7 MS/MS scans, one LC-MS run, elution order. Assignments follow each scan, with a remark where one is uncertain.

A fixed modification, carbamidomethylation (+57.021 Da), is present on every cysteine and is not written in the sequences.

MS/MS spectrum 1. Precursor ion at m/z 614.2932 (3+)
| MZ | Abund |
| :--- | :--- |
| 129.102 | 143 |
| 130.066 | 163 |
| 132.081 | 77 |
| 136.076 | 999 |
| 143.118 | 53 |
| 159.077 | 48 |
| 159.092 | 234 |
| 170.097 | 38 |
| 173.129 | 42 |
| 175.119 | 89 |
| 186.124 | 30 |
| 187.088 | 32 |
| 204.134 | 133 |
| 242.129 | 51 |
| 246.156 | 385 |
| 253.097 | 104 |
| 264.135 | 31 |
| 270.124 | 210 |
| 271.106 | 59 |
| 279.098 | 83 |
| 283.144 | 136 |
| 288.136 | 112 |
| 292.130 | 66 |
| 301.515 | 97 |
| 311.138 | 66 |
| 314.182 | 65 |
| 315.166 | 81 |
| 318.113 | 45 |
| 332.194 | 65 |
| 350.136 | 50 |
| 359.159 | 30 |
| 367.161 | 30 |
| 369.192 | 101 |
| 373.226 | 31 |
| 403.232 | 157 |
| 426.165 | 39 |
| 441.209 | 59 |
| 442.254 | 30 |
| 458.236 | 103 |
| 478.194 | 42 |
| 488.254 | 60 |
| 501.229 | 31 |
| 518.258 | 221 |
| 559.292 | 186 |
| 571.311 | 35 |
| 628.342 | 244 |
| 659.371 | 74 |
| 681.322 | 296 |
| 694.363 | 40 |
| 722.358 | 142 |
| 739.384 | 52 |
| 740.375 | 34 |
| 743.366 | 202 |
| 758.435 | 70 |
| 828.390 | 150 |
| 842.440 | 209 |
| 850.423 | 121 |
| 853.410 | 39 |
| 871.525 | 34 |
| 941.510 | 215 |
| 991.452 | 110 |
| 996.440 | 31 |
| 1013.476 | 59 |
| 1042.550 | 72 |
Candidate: KLMDAYQYFYDAQGK
Confidence in the match: confident
Alternatives: -
Modifications: none | Precursor mass error: +4.1 ppm | Bonds covered: 11 of 14 | Precursor neutral mass: 1839.858 Da | Residues the ladder does not order: K1-M3, G14-K15
Fragment ions:
m/z 136.076: immonium Y
m/z 681.322: y_6
m/z 518.258: y_5
m/z 559.292: b_5
m/z 403.232: y_4
m/z 828.390: y_7
m/z 129.102: y_1-H2O
m/z 722.358: b_6
m/z 283.144: YF-CO internal
m/z 204.134: y_2
m/z 850.423: b_7
m/z 991.452: y_8
m/z 279.098: YD internal
m/z 315.166: y_3-NH3
m/z 311.138: YF internal
m/z 292.130: YQ internal
m/z 314.182: y_3-H2O
m/z 332.194: y_3
m/z 488.254: b_4
m/z 1013.476: b_8
m/z 350.136: DAY internal
m/z 318.113: MDA internal
m/z 478.194: DAYQ internal
m/z 694.363: a_6
m/z 426.165: FYD internal
m/z 264.135: YQ-CO internal
m/z 501.229: y_5-NH3
m/z 373.226: b_3
m/z 186.124: y_2-H2O

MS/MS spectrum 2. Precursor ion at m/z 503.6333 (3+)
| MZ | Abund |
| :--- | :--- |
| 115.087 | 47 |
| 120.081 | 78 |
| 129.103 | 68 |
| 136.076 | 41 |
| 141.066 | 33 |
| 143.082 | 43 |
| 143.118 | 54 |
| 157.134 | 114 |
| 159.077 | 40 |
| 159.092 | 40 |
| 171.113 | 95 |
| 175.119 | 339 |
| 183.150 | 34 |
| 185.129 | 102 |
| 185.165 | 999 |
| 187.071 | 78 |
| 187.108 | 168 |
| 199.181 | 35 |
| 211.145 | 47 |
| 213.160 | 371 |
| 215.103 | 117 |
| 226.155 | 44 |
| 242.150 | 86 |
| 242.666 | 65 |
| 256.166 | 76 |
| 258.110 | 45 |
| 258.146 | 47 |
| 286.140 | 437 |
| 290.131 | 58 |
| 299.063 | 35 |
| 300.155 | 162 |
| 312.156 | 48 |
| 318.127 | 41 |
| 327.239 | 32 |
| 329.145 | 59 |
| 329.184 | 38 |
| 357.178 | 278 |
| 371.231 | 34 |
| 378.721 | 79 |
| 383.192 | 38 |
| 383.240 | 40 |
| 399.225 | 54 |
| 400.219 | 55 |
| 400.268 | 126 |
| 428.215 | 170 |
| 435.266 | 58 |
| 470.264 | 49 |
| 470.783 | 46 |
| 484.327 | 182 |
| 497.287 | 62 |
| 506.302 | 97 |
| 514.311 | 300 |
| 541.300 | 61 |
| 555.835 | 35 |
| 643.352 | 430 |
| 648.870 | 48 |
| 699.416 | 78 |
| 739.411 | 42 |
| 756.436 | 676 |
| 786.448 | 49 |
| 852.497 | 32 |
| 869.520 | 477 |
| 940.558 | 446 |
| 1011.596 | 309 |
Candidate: VLADVAAILENPKR
Confidence in the match: confident
Alternatives: -
Modifications: none | Precursor mass error: +3.9 ppm | Bonds covered: 10 of 13 | Precursor neutral mass: 1507.878 Da | Residues the ladder does not order: V1-L2, A3-D4, P12-K13
Fragment ions:
m/z 185.165: a_2
m/z 756.436: y_6
m/z 869.520: y_7
m/z 940.558: y_8
m/z 286.140: ADV internal
m/z 643.352: y_5
m/z 213.160: b_2
m/z 175.119: y_1
m/z 1011.596: y_9
m/z 514.311: y_4
m/z 357.178: LEN internal
m/z 187.108: DV-CO internal
m/z 300.155: LAD internal
m/z 400.268: y_3
m/z 215.103: DV internal
m/z 157.134: LA-CO internal
m/z 185.129: LA internal
m/z 506.302: y_9 2+
m/z 171.113: VA internal
m/z 242.150: VAA internal
m/z 378.721: y_6 2+
m/z 187.071: AD internal
m/z 256.166: AAI internal
m/z 497.287: y_4-NH3
m/z 435.266: y_7 2+
m/z 399.225: b_4
m/z 143.118: VA-CO internal
m/z 470.264: ILEN internal
m/z 648.870: y_12 2+
m/z 115.087: AA-CO internal
m/z 470.783: y_8 2+
m/z 226.155: PK internal
m/z 143.082: AA internal
m/z 739.411: y_6-NH3
m/z 383.240: y_3-NH3
m/z 159.077: AD-CO internal
m/z 555.835: y_10 2+
m/z 371.231: a_4
m/z 852.497: y_7-NH3

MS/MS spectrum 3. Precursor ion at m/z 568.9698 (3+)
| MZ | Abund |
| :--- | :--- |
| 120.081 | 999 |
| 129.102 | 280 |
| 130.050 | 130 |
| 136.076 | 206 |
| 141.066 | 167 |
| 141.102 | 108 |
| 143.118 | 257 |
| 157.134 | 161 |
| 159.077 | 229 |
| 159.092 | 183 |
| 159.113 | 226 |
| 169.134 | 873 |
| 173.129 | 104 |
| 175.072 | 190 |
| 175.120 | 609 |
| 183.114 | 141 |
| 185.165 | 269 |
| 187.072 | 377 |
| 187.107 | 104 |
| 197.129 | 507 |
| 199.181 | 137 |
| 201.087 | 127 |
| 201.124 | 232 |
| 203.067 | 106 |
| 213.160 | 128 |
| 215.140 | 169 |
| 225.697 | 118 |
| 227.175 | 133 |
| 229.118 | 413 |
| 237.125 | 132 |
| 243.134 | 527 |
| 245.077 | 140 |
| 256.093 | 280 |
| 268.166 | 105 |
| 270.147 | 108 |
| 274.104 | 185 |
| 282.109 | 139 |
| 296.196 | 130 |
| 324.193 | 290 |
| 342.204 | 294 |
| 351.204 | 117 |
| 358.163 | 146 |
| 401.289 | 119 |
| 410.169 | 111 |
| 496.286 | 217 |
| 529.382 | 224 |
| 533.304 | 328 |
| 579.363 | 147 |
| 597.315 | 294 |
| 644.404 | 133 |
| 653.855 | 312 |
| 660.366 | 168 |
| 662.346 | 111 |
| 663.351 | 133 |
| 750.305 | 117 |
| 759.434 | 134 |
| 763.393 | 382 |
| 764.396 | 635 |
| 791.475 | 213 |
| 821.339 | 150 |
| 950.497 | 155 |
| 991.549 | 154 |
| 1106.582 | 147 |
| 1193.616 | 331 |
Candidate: DSPVISDAEFDKLLR
Confidence in the match: fairly confident
Alternatives: -
Modifications: none | Precursor mass error: +8.5 ppm | Bonds covered: 10 of 14 | Protein's organism: Streptomyces peucetius | Precursor neutral mass: 1703.888 Da | Residues the ladder does not order: D1-S2, P3-V4, A8-E9
Fragment ions:
m/z 120.081: immonium F
m/z 175.120: y_1
m/z 1193.616: y_10
m/z 653.855: y_11 2+
m/z 597.315: y_10 2+
m/z 256.093: SDA-H2O internal
m/z 529.382: y_4
m/z 496.286: y_8 2+
m/z 791.475: y_6
m/z 175.072: a_2
m/z 274.104: SDA internal
m/z 991.549: y_8
m/z 1106.582: y_9
m/z 282.109: b_3-H2O
m/z 644.404: y_5
m/z 401.289: y_3
m/z 203.067: b_2

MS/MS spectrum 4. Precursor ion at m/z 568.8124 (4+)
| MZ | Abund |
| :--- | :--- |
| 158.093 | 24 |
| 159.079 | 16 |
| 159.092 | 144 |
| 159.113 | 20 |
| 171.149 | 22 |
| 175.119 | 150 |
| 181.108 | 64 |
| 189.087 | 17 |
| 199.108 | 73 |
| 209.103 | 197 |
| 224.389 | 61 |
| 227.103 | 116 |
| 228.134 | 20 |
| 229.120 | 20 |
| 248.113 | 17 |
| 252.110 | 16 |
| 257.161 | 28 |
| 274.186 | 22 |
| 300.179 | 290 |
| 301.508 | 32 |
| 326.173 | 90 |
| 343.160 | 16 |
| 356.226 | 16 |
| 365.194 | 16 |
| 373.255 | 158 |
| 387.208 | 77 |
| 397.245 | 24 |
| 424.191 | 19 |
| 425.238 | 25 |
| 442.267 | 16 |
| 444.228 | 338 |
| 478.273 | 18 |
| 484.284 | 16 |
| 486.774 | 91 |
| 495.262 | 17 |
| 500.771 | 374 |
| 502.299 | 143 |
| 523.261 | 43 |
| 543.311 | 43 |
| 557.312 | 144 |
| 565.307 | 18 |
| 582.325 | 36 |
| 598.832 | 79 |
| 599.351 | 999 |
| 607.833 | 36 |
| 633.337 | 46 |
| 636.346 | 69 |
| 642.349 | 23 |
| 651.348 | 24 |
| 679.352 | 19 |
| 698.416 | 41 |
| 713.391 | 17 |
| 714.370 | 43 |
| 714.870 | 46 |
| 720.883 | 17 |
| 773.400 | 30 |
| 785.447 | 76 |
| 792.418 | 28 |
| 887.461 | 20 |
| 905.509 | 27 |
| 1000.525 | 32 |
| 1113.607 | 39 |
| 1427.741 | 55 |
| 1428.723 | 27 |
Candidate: HAGGTVIHNLITSWSVPEVVR
Confidence in the match: confident
Alternatives: -
Modifications: none | Precursor mass error: +3.6 ppm | Bonds covered: 17 of 20 | Precursor neutral mass: 2271.220 Da | Residues the ladder does not order: H1-A2, G3-T5
Fragment ions:
m/z 599.351: y_5
m/z 500.771: b_10 2+
m/z 444.228: b_9 2+
m/z 300.179: y_5 2+
m/z 209.103: b_2
m/z 373.255: y_3
m/z 175.119: y_1
m/z 557.312: b_11 2+
m/z 159.092: immonium W
m/z 502.299: y_4
m/z 227.103: PE internal
m/z 326.173: VPE internal
m/z 598.832: b_12-H2O 2+
m/z 387.208: b_8 2+
m/z 785.447: y_7
m/z 199.108: PE-CO internal
m/z 636.346: b_7
m/z 181.108: a_2
m/z 523.261: b_6
m/z 698.416: y_6
m/z 1113.607: b_11
m/z 582.325: y_5-NH3
m/z 607.833: b_12 2+
m/z 1000.525: b_10
m/z 773.400: b_8
m/z 257.161: y_2-NH3
m/z 425.238: VPEV internal
m/z 158.093: y_1-NH3
m/z 651.348: b_13 2+
m/z 642.349: b_13-H2O 2+
m/z 274.186: y_2
m/z 228.134: NL internal
m/z 887.461: b_9
m/z 229.120: EV internal
m/z 424.191: b_5
m/z 248.113: b_3-H2O
m/z 189.087: TS internal
m/z 365.194: IHN internal
m/z 484.284: y_4-H2O
m/z 252.110: HN internal
m/z 356.226: y_3-NH3
m/z 442.267: NLIT internal

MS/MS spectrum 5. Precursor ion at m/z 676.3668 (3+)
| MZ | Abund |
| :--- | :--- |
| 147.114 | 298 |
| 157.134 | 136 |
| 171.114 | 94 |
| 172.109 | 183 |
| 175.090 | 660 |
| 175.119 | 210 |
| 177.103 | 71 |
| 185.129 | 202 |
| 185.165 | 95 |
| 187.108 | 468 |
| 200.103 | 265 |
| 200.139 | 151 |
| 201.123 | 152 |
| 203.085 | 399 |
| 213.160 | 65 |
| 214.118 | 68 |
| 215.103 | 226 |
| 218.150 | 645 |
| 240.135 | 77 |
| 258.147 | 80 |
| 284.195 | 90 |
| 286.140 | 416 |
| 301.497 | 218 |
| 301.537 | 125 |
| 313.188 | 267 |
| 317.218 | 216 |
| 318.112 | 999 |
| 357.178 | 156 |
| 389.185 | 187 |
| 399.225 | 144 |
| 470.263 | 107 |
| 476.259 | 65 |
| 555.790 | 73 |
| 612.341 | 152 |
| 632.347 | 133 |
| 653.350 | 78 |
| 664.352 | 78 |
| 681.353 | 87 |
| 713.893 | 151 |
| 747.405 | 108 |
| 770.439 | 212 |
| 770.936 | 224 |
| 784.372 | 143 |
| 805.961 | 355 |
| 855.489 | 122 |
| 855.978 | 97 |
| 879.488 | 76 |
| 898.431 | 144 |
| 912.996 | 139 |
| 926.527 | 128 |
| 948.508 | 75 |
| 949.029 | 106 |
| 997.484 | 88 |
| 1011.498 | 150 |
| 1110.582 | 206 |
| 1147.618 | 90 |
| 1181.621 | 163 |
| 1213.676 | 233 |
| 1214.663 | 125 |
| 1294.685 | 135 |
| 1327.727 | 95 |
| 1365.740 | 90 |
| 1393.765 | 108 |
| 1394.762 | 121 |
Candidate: MADVALVNPIRDGMNLVAK
Confidence in the match: confident
Alternatives: -
Modifications: none | Precursor mass error: +4.1 ppm | Bonds covered: 11 of 18 | Protein's organism: Streptomyces peucetius | Precursor neutral mass: 2026.079 Da | Residues the ladder does not order: P9-L16
Fragment ions:
m/z 318.112: b_3
m/z 175.090: a_2
m/z 218.150: y_2
m/z 187.108: DV-CO internal
m/z 286.140: ADV internal
m/z 203.085: b_2
m/z 805.961: y_15 2+
m/z 147.114: y_1
m/z 1213.676: y_11
m/z 215.103: DV internal
m/z 770.936: y_14 2+ isotope
m/z 317.218: y_3
m/z 770.439: y_14 2+
m/z 185.129: AL internal
m/z 357.178: ADVA internal
m/z 201.123: y_2-NH3
m/z 200.139: y_2-H2O
m/z 713.893: y_13 2+
m/z 399.225: DVAL internal
m/z 912.996: y_17 2+
m/z 157.134: AL-CO internal
m/z 855.489: y_16 2+
m/z 1327.727: y_12
m/z 185.165: LV-CO internal
m/z 171.114: VA internal
m/z 284.195: VAL internal
m/z 664.352: y_12 2+
m/z 948.508: y_18 2+
m/z 214.118: VN internal
m/z 213.160: LV internal

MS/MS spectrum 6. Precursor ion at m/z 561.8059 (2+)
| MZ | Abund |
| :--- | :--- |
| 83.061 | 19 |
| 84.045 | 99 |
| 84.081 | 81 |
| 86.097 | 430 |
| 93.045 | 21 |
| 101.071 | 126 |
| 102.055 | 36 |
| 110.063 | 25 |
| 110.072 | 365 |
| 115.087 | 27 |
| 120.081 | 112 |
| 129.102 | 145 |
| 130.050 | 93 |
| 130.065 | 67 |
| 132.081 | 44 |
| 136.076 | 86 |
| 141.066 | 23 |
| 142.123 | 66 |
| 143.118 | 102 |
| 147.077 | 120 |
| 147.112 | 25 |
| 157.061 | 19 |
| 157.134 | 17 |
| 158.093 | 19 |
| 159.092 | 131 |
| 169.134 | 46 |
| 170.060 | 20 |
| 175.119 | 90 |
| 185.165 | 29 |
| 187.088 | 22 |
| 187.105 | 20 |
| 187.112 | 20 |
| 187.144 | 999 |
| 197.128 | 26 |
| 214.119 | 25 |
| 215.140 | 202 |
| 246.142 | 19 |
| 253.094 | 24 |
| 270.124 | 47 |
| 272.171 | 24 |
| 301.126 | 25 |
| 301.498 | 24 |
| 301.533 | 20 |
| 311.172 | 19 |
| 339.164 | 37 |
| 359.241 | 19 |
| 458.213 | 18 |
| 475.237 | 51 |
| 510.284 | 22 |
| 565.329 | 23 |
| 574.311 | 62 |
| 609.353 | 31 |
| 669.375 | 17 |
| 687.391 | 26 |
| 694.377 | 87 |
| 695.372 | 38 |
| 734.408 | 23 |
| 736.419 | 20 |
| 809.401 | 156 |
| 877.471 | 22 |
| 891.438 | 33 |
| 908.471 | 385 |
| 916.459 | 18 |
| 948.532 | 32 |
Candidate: TLVREDHPR
Confidence in the match: leaning
Alternatives: -
Precursor neutral mass: 1121.597 Da
Fragment ions:
m/z 187.144: a_2
m/z 86.097: immonium L/I
m/z 908.471: y_7
m/z 110.072: immonium H
m/z 215.140: b_2
m/z 809.401: y_6
m/z 84.045: immonium E-H2O
m/z 175.119: y_1
m/z 102.055: immonium E
m/z 891.438: y_7-NH3
m/z 197.128: b_2-H2O
m/z 272.171: y_2
m/z 253.094: DH internal
m/z 158.093: y_1-NH3

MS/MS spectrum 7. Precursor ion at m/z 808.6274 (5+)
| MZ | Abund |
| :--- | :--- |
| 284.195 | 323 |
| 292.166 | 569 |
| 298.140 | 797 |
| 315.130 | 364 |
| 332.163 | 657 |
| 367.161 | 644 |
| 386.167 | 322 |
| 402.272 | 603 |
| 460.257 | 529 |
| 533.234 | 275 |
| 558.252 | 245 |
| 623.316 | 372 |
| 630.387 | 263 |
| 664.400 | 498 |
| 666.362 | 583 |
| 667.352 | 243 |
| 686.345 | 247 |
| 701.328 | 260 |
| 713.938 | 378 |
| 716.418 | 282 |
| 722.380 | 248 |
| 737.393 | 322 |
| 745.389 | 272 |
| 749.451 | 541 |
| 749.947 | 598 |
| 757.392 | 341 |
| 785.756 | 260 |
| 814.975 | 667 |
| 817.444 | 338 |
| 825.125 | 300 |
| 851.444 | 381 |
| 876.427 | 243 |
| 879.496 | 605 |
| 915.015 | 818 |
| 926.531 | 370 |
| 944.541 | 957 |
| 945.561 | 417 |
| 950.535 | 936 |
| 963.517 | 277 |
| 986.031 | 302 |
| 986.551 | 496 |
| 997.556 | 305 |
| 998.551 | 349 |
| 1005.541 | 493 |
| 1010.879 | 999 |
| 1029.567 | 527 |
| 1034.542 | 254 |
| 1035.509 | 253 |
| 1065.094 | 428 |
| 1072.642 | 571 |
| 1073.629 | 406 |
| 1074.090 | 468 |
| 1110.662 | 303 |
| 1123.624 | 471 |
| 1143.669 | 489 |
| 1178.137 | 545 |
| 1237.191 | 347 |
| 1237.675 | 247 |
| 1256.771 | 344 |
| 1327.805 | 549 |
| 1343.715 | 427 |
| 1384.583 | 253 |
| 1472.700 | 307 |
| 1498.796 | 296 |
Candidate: IVAGEQFMSVYKPYAPEASAAAEMAVALAKGEKLDAIAK
Confidence in the match: confident
Alternatives: -
Modifications: none | Precursor mass error: +4.0 ppm | Bonds covered: 20 of 38 | Precursor neutral mass: 4038.101 Da | Residues the ladder does not order: I1-A3, G4-F7, S9-K12, P13-A15, P16-E17, S19-A20, G31-K33, L34-D35, A36-K39
Fragment ions:
m/z 944.541: y_9
m/z 950.535: y_19 2+
m/z 915.015: y_18 2+
m/z 298.140: APE internal
m/z 814.975: y_16 2+
m/z 332.163: PYA internal
m/z 879.496: y_17 2+
m/z 402.272: y_4
m/z 749.947: y_15 2+ isotope
m/z 1072.642: y_10
m/z 292.166: YK internal
m/z 1327.805: y_13
m/z 1178.137: y_24 2+
m/z 749.451: y_15 2+
m/z 460.257: KPYA internal
m/z 1029.567: y_21 2+
m/z 664.400: y_13 2+
m/z 1143.669: y_11
m/z 1065.094: y_22 2+
m/z 1343.715: y_27 2+
m/z 713.938: y_14 2+
m/z 926.531: y_9-H2O
m/z 315.130: GEQ internal
m/z 1256.771: y_12
m/z 284.195: b_3
m/z 386.167: AGEQ internal
m/z 745.389: b_7
m/z 630.387: y_6
m/z 785.756: y_24 3+
m/z 876.427: b_8

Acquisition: The sample was sourced from Streptomyces peucetius subsp. caesius. The enzyme used for digestion was trypsin. Setup: Q Exactive HF, HCD.